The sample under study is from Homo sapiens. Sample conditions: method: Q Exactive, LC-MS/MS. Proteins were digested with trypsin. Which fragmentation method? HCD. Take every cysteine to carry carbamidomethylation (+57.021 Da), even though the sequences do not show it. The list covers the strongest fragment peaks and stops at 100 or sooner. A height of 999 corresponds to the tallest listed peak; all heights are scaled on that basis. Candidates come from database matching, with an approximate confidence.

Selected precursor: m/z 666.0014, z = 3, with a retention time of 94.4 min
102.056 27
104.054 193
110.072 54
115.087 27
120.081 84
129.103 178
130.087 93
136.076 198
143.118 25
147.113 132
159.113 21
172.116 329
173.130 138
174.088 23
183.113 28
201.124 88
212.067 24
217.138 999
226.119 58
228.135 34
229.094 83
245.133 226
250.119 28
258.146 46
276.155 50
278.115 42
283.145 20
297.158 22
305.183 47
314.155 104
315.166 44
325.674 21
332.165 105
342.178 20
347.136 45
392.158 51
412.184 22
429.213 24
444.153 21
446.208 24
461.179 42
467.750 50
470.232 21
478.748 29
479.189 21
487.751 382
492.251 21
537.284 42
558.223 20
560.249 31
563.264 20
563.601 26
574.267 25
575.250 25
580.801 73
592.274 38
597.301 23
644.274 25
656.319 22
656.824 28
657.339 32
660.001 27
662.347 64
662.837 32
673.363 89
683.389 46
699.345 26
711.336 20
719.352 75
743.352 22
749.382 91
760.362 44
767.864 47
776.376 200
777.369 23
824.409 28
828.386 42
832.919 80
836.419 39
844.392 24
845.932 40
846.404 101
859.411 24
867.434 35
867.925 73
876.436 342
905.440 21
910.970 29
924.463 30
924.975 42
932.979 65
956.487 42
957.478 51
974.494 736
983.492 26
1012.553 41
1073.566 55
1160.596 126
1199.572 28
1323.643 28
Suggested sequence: MLSLNNYSVPQSTREEK
Match probability: 99%
Mods: none | Precursor mass error: +4.6 ppm | Share of listed intensity explained: 74% | Backbone bonds with an ion: 12 of 16 | Protein match: Protein mono-ADP-ribosyltransferase PARP9 (PARP9, Q8IXQ6) | Residues the ladder does not order: N6-Y7, P10-Q11, T13-E15
Peaks accounted for:
102.056  immonium E
104.054  immonium M
129.103  y1-H2O
130.087  y1-NH3
136.076  immonium Y
147.113  y1
173.130  internal LS-CO
183.113  internal LS-H2O
201.124  internal LS
217.138  a2
226.119  internal PQ
228.135  internal LN
229.094  internal NN
245.133  b2
250.119  internal NY-CO
258.146  y2-H2O
276.155  y2
278.115  internal NY
297.158  internal SLN-H2O
314.155  b3-H2O
315.166  internal SLN
332.165  b3
342.178  internal LNN
392.158  internal NNY
429.213  internal SLNN
478.748  y8-H2O++
479.189  internal NNYS
487.751  y8++
537.284  y9++
580.801  y10++
660.001  prec-H2O+++
662.347  y5
699.345  internal PQSTRE
719.352  y12++
749.382  y6
767.864  y13-NH3++
776.376  y13++
824.409  y14-NH3++
832.919  y14++
867.434  y15-H2O++
867.925  y15-NH3++
876.436  y15++
924.463  y16-NH3++
932.979  y16++
956.487  y8-H2O
974.494  y8
1073.566  y9
1160.596  y10